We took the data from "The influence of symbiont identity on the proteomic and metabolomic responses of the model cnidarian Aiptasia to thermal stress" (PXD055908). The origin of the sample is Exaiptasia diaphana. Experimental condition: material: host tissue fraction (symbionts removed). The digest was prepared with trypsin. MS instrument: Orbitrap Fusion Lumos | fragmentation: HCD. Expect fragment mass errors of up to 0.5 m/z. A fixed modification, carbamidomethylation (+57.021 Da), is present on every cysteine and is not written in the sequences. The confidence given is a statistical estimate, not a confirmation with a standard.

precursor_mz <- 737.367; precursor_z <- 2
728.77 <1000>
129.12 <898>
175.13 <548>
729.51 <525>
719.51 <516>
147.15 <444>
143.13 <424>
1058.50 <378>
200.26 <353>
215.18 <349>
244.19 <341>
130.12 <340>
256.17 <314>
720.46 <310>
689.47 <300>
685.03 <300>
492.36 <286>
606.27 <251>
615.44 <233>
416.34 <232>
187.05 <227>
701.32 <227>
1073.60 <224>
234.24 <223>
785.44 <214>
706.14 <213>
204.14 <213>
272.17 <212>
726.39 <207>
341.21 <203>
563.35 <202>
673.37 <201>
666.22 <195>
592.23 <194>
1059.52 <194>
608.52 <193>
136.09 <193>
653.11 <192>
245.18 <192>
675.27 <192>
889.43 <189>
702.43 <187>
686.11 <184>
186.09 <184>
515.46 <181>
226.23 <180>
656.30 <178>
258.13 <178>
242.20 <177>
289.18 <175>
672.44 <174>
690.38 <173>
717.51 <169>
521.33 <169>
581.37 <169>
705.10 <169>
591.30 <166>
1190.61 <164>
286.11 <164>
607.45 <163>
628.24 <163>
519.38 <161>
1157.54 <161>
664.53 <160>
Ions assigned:
175.13 y(1)+
416.34 y(3)+
689.47 y(6)+
889.43 y(8)+
1073.60 y(10)+
272.17 b(2)+
656.30 b(6)+
785.44 b(7)+
1058.50 b(10)+
129.12 a(1)+
244.19 a(2)+
728.77 p-H2O++
690.38 y(6)+ iso1
1059.52 b(10)+ iso1
Ranked matches:
#1 RDEALAESGELQR 0.99
Mods: none
Formula: C59H100N20O24
Matched intensity: 31%
Bonds covered: 7 of 12
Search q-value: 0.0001
Order not fixed by the main ion series: R1-D2, A4-L5, S8-E10, L11-Q12